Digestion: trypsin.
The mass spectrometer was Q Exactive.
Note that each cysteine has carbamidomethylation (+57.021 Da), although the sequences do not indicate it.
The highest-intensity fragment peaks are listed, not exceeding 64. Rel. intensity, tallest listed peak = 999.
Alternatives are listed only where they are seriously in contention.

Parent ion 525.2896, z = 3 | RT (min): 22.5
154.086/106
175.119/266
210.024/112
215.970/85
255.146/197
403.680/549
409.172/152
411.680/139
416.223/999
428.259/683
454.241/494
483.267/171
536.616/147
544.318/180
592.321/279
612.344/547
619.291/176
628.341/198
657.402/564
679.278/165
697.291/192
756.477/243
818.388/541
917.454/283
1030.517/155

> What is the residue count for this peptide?
Length: 14 residues.

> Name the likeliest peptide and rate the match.
NRGQYQAVLKPGSR
ID confidence: secure, 99%
Lower-ranked matches: none

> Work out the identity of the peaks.
416.223 y4 | 657.402 y6 | 818.388 b7 | 917.454 b8 | 175.119 y1 | 628.341 b11++ | 544.318 y5 | 619.291 b5

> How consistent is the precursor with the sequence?
Taking 525.2901 as the calculated m/z, the error equals -1.0 ppm.

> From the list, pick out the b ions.
b5, b7, b8 and b11.

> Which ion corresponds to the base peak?
What appears at m/z 416.223 is y4, namely the last 4 residues (PGSR), charge 1+.